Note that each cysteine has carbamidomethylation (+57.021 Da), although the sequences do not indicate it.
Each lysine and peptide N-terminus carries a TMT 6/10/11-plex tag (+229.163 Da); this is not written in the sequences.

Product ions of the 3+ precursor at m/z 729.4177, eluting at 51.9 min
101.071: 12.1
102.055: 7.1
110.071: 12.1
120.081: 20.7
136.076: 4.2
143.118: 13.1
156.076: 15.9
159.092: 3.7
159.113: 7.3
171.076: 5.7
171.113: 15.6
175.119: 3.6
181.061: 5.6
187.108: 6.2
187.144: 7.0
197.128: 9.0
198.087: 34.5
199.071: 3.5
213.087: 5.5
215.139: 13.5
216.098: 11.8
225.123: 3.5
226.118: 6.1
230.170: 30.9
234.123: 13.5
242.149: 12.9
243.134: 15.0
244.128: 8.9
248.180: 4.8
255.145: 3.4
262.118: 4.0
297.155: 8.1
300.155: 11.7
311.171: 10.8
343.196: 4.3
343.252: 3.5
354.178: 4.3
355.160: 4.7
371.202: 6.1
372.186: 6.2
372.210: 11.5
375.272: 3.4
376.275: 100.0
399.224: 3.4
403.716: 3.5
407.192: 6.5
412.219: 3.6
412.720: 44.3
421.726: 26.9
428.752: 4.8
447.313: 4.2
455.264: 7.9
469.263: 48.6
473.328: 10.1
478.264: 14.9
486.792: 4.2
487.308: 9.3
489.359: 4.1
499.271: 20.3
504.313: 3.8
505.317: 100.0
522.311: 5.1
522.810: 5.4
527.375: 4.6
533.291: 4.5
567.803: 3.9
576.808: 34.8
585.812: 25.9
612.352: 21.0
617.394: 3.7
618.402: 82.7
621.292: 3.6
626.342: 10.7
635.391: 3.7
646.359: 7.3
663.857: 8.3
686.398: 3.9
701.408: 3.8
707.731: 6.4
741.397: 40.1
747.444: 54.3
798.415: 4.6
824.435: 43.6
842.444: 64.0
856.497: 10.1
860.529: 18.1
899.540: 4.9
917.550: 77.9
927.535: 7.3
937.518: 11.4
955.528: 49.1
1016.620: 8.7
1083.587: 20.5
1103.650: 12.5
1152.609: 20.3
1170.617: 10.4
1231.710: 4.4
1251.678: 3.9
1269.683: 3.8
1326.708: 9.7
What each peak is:
- 101.07: imm Q
- 102.06: imm E
- 143.12: GL-CO internal
- 159.11: SV-CO internal
- 171.11: GL internal
- 187.11: SV internal
- 187.14: TI-CO internal
- 197.13: TI-H2O internal
- 198.09: QS-H2O internal
- 213.09: PD internal
- 215.14: TI internal
- 216.10: QS internal
- 225.12: LE-H2O internal
- 226.12: SVG-H2O internal
- 230.17: cleaved tag
- 242.15: IQ internal
- 243.13: LE internal
- 244.13: SVG internal
- 300.16: GLE internal
- 343.20: TIQ internal
- 372.19: QSVG internal
- 376.28: y1
- 399.22: VGLE internal
- 487.31: y2-H2O
- 499.27: b3
- 505.32: y2
- 612.35: b4
- 618.40: y3
- 741.40: b5
- 747.44: y4
- 824.44: b6-H2O
- 842.44: b6
- 860.53: y5
- 899.54: y6-H2O
- 917.55: y6
- 927.54: a7
- 937.52: b7-H2O
- 955.53: b7
- 1016.62: y7
- 1083.59: b8
- 1103.65: y8
- 1152.61: b9-H2O
- 1170.62: b9
- 1231.71: y9
- 1251.68: b10-H2O
- 1269.68: b10
- 1326.71: b11
What it could be:
1. GPDLETIQSVGLELEK (prob. 0.99)
Mods: only the fixed ones
Chemical formula: C91[13C]8H166N20[15N]2O32
Theoretical neutral mass: 2185.2248 Da
Bond coverage: 13 of 15
Observed mass: 2185.231 Da

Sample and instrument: Sample organism: Oceanidesulfovibrio marinus. Sample details: run type: fraction series; strain: CS1; material: cells. Peptides were produced with trypsin as the protease. Peptides were fragmented with HCD and the spectra were recorded on Q Exactive Plus.